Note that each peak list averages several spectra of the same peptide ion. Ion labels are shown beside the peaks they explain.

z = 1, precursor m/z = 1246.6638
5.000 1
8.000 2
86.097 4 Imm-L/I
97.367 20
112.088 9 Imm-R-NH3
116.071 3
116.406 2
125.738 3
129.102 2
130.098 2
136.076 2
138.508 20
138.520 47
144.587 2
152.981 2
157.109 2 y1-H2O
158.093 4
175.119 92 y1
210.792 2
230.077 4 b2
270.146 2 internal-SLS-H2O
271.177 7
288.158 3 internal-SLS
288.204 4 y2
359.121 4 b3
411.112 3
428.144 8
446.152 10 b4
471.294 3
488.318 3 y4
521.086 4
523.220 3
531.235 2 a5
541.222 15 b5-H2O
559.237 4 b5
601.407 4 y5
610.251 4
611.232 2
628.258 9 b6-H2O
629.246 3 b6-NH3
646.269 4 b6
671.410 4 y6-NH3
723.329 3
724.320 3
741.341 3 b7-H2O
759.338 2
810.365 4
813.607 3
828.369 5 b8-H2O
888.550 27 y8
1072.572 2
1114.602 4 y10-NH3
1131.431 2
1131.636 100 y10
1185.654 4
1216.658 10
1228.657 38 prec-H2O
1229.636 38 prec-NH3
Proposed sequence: DNESLSLSILR (secure, 99%)
Elemental formula: C52H91N15O20; Theoretical neutral mass: 1245.6565 Da; Share of listed intensity explained: 69%; Backbone bonds with an ion: 9 of 10; Species: Escherichia coli

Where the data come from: The analysed material came from Escherichia coli. Peptides were fragmented with HCD.